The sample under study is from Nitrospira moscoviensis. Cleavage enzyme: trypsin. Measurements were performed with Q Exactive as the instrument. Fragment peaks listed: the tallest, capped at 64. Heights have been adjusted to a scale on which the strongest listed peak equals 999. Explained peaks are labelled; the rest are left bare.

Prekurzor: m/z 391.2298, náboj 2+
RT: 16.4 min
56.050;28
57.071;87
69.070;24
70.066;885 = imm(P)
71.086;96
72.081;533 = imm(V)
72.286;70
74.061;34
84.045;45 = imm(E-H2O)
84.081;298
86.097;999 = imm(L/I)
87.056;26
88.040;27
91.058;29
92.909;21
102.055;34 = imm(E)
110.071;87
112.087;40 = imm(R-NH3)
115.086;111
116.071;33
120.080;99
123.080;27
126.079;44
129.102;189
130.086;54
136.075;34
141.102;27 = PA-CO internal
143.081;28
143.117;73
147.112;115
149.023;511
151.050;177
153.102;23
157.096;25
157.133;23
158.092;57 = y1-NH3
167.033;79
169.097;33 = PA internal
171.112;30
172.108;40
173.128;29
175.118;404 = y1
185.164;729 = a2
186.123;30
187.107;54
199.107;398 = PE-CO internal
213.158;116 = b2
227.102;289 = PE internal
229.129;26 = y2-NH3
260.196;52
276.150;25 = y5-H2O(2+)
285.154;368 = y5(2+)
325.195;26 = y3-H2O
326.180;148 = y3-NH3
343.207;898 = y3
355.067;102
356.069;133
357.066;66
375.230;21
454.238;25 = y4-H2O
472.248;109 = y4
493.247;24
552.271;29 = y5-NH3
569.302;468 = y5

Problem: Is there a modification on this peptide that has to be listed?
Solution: No.

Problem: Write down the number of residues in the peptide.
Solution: A total of 7 residues.

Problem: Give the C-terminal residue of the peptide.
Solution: Arginine, i.e. R.

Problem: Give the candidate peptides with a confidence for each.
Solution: LVPEPAR
Chance of being right: 98%
Runners-up: none in contention